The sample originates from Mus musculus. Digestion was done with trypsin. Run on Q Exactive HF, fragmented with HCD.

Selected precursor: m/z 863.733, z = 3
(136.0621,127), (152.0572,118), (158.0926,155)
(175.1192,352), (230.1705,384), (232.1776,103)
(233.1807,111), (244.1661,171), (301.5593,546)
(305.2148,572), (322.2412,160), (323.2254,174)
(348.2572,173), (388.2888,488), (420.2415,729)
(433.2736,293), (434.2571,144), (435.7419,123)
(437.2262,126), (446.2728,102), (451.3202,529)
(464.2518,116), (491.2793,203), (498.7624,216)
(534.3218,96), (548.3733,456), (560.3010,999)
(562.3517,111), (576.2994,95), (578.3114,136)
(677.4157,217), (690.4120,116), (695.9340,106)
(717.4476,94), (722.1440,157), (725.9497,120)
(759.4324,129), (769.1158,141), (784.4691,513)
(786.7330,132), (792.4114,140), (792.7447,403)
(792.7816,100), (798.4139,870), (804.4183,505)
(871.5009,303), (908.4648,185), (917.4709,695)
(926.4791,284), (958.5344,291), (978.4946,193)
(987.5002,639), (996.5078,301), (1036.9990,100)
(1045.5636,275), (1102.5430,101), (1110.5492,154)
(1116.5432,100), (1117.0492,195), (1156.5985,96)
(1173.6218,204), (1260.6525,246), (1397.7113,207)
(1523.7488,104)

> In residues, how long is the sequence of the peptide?
22 amino acid residues.

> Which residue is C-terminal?
Arginine, written R.

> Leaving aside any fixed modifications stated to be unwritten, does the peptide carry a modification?
Yep: a TMTpro tag on the N-terminus, phosphorylation on S3 and phosphorylation on S8.

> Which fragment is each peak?
175.1192 y1 | 446.2728 y4 | 784.4691 y8 | 871.5009 y9 | 958.5344 y10 | 1045.5636 y11 | 1173.6218 y12 | 1260.6525 y13 | 1397.7113 y14 | 420.2415 b1 | 491.2793 b2 | 158.0926 y1-17 | 1156.5985 y12-17 | 578.3114 y12-18^2+ | 1523.7488 y16-98 | 917.4709 y19-98^2+ | 560.3010 b3-98 | 435.7419 b6-98^2+ | 464.2518 b7-98^2+ | 305.2148 whole tag

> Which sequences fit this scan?
(+304.21)-DAS(+79.97)PGRGS(+79.97)HSQSSSPGALTLGR, strong, 85% / (+304.21)-DAS(+79.97)PGRGSHS(+79.97)QSSSPGALTLGR, very weak, 10%

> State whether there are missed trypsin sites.
The peptide has 1, after R6.

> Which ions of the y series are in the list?
y1, y4, y8, y9, y10, y11, y12, y13 and y14.